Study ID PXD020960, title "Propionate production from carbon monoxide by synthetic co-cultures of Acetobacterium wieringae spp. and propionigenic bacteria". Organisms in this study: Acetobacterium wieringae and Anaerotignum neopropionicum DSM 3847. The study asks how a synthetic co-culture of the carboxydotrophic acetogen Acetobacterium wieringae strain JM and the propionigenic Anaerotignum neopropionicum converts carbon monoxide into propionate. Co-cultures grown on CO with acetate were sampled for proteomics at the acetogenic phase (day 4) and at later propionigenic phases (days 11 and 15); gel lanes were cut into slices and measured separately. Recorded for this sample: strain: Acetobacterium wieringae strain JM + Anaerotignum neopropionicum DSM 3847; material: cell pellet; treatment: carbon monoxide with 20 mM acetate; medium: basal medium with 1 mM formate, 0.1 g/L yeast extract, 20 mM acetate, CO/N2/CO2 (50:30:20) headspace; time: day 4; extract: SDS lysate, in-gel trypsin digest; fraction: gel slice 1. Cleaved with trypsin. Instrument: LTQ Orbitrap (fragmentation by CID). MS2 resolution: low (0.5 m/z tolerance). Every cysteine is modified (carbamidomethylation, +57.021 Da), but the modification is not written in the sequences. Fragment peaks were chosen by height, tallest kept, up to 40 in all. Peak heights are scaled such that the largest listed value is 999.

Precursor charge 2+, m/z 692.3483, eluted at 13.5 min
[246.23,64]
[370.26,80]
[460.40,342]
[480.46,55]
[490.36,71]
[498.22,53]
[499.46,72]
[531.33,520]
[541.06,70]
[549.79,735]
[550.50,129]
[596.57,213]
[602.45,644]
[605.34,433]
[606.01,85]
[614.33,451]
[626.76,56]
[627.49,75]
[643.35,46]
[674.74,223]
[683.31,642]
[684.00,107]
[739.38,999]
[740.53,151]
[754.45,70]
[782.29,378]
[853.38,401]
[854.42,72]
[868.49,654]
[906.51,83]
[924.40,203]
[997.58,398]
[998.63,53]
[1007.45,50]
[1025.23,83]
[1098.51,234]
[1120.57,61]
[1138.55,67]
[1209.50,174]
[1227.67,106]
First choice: GVETEEHAATIAR, probability 0.99
Mods: none | Error: +2.2 ppm | Explained intensity: 90% | From protein: Tryptophan synthase beta chain (trpB, A0A5D0WW25) | Residues: 259-271 | Precursor neutral mass: 1382.682 Da
What each peak is: 246.23 [y2 +AR], 460.40 [y4 +TI], 531.33 [y5 +A], 602.45 [y6 +A], 739.38 [y7 +H], 868.49 [y8 +E], 997.58 [y9 +E], 499.46 [y9^2], 1098.51 [y10 +T], 549.79 [y10^2], 1227.67 [y11 +E], 614.33 [y11^2], 782.29 [b7], 853.38 [b8 +A], 924.40 [b9 +A], 1025.23 [b10 +T], 1138.55 [b11 +I], 1209.50 [b12 +A], 490.36 [y9-H2O^2], 498.22 [b5-H2O], 906.51 [b9-H2O], 1007.45 [b10-H2O], 1120.57 [b11-H2O], 596.57 [b12-H2O^2], 754.45 [a7], 605.34 [b12^2 or y11-H2O^2], 683.31 [prec-H2O^2], 740.53 [y7 isotope], 854.42 [b8 isotope], 998.63 [y9 isotope]